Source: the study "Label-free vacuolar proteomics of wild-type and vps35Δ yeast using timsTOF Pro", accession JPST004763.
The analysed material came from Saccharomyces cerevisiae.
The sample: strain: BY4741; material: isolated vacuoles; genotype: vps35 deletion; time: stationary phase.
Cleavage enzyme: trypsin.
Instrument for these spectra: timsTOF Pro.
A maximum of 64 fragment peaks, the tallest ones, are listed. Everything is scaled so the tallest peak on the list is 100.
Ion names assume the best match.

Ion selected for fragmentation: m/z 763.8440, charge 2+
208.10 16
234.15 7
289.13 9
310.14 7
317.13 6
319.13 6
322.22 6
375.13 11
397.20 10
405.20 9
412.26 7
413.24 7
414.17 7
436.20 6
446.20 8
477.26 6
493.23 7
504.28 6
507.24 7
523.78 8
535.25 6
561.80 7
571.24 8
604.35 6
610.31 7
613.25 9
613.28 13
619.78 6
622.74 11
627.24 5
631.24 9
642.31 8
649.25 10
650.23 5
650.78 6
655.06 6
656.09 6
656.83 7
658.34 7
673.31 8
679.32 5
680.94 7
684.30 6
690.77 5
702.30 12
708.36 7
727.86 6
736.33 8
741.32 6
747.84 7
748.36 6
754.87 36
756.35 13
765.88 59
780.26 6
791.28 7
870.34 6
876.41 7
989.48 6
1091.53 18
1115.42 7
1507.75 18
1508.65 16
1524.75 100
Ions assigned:
y5+: 613.28
y9+: 1115.42
b4+: 412.26
y10-H2O++: 613.25
Proposed sequence: IGLQEDEESYDTK (weak, 60%) / none of these (weak, 40%)
Observed mass: 1525.673 Da